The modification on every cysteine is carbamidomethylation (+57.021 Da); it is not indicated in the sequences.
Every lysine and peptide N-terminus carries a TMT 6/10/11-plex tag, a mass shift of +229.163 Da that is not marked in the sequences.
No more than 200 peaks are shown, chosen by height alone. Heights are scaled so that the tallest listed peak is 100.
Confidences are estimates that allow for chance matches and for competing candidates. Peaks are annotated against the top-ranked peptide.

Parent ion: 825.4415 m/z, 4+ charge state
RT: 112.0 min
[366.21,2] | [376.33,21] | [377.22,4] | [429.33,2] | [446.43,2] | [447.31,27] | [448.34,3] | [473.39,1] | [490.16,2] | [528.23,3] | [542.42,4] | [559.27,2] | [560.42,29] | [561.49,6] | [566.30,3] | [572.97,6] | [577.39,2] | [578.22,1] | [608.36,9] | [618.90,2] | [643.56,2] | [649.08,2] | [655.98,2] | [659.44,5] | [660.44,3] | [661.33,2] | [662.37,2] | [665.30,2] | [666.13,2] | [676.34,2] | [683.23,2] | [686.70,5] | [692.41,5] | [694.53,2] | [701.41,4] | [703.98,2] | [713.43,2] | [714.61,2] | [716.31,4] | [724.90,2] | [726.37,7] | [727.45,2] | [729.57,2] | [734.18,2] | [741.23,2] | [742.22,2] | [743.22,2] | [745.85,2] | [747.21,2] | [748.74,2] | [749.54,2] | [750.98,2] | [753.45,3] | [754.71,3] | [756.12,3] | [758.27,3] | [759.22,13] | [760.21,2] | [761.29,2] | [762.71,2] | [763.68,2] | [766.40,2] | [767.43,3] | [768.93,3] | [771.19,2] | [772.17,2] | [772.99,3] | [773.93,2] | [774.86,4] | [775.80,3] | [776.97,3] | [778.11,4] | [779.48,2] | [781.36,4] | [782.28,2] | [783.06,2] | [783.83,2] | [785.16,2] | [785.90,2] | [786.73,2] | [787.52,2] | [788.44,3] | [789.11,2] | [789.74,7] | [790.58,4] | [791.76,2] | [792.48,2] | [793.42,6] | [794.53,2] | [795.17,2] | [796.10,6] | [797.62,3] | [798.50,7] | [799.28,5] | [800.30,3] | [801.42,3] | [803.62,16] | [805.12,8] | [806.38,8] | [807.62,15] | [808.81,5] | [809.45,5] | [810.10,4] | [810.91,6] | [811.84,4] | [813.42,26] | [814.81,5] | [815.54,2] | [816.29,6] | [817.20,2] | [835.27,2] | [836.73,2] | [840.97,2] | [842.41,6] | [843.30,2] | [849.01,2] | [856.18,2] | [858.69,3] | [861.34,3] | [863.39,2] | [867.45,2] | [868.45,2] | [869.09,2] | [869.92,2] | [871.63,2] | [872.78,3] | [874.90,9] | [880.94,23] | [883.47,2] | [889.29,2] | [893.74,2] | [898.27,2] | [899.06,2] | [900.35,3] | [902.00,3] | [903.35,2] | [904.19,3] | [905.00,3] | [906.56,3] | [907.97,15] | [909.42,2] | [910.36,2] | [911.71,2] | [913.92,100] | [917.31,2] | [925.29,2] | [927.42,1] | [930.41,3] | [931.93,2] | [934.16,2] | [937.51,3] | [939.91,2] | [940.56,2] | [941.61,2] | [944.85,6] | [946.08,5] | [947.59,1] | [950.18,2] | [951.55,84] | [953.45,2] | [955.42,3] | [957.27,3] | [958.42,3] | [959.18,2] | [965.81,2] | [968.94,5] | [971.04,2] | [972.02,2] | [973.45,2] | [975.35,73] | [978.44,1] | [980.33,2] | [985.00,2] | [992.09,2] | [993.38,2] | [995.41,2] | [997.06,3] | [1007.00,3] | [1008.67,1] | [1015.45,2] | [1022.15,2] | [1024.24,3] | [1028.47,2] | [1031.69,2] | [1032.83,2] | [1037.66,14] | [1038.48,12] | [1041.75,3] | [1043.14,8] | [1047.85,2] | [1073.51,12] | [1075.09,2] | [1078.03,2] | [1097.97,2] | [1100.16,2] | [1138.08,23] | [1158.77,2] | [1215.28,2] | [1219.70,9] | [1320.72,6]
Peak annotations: 560.42 y(3); 447.31 y(2); 1138.08 b(18) 2+; 376.33 y(1); 1073.51 b(8) or b(17) 2+; 1219.70 b(19) 2+; 608.36 b(10) 2+; 726.37 b(5); 561.49 y(3) isotope; 659.44 y(4); 377.22 y(1) isotope; 448.34 y(2) isotope; 660.44 y(4) isotope; 727.45 b(5) isotope
Potential peptides:
#1 LASPQPSYAADANDSKAEYSDVLAK 0.90
Modified residues: only the fixed ones
Formula: C137[13C]12H235N32[15N]3O48
Calculated mass: 3297.7337 Da
Precursor mass error: +1.0 ppm
Backbone bonds with an ion: 8 of 24
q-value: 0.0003
Protein: Transcription factor Gibbin (AHDC1, Q5TGY3)
Precursor neutral mass: 3297.737 Da

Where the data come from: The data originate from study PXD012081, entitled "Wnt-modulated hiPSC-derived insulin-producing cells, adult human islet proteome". The biological material was derived from Homo sapiens. Experimental condition: run type: fraction series; material: hiPSC-derived pancreatic endocrine cells and adult pancreatic islets (mixed in TMT pool); extract: basic pH reversed-phase peptide fraction. Proteolysis was carried out with trypsin. Acquired on Orbitrap Fusion with CID. Fragment masses are of low resolution, good to about 0.5 m/z.